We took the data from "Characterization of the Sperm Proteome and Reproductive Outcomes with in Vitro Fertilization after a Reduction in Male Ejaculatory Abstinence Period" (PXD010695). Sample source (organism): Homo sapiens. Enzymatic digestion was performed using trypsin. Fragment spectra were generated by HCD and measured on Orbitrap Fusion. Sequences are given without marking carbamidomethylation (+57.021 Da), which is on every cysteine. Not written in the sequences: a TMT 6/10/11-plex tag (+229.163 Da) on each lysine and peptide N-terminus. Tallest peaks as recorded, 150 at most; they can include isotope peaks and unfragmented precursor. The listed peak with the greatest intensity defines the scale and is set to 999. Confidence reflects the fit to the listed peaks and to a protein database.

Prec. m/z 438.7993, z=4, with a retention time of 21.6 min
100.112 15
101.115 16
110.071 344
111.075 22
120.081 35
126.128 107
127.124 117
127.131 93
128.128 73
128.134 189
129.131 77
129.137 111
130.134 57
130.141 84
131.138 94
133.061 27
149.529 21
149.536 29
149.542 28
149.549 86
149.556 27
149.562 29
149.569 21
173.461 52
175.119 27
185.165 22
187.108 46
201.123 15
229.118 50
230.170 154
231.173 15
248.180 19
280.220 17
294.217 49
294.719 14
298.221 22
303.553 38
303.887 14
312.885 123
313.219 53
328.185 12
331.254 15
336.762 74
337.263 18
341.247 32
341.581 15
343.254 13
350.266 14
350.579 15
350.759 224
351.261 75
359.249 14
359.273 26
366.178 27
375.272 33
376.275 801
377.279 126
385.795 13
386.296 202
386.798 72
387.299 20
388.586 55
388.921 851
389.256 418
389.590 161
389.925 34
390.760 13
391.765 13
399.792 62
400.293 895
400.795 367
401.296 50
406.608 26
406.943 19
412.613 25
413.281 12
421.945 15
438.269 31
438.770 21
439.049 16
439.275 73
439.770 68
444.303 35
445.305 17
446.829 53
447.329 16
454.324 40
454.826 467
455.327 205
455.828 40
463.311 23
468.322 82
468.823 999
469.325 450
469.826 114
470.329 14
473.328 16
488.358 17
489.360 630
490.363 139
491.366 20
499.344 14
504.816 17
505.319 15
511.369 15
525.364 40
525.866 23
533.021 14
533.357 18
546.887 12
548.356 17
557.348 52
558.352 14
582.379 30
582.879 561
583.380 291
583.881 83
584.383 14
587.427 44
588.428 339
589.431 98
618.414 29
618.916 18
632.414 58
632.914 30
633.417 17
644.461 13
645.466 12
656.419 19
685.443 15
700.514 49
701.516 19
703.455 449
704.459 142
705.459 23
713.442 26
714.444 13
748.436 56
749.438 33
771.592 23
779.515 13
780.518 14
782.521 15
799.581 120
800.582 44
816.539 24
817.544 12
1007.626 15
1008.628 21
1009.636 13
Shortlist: {"KLVHIDVIK": "near certain, 99%"}
Modifications: only the fixed ones
Elemental formula: C74[13C]12H149N16[15N]3O18
From protein: Dynein axonemal intermediate chain 1 (DNAI1, Q9UI46)
Protein positions: 469-477
Species: Homo sapiens
Observed mass: 1751.168 Da
Residues the ladder does not order: none
Annotation: 468.823 b4++; 400.293 b3++; 388.921 b6+++; 376.275 y1; 489.360 y2; 582.879 b6++; 469.325 b4++ M+1; 703.455 y4; 389.256 b6+++ M+1; 400.795 b3++ M+1; 110.071 H immonium; 588.428 y3; 583.380 b6++ M+1; 350.759 b2++; 128.134 reporter ion; 389.590 b6+++ M+2; 230.170 cleaved tag; 704.459 y4 M+1; 490.363 y2 M+1; 377.279 y1 M+1; 312.885 b4+++; 799.581 b3; 127.124 reporter ion; 469.826 b4++ M+2; 129.137 reporter ion; 126.128 reporter ion; 589.431 y3 M+1; 131.138 reporter ion; 127.131 reporter ion; 130.141 reporter ion; 583.881 b6++ M+2; 129.131 reporter ion; 351.261 b2++ M+1; 128.128 reporter ion; 632.414 b7++; 130.134 reporter ion; 313.219 b4+++ M+1; 401.296 b3++ M+2; 229.118 int ID; 294.217 b1++; 700.514 b2; 587.427 b1; 800.582 b3 M+1; 525.364 b5++; 389.925 b6+++ M+3; 632.914 b7++ M+1; 366.178 int HID; 816.539 y5; 771.592 a3; 525.866 b5++ M+1; 705.459 y4 M+2; 111.075 H immonium M+1; 491.366 y2 M+2; 701.516 b2 M+1; 633.417 b7++ M+2; 350.579 b5+++; 231.173 cleaved tag M+1; 421.945 b7+++; 201.123 int ID-CO; 685.443 y4-H2O; 294.719 b1++ M+1; 584.383 b6++ M+3; 470.329 b4++ M+3; 359.249 y1-NH3; 817.544 y5 M+1; 328.185 int IDV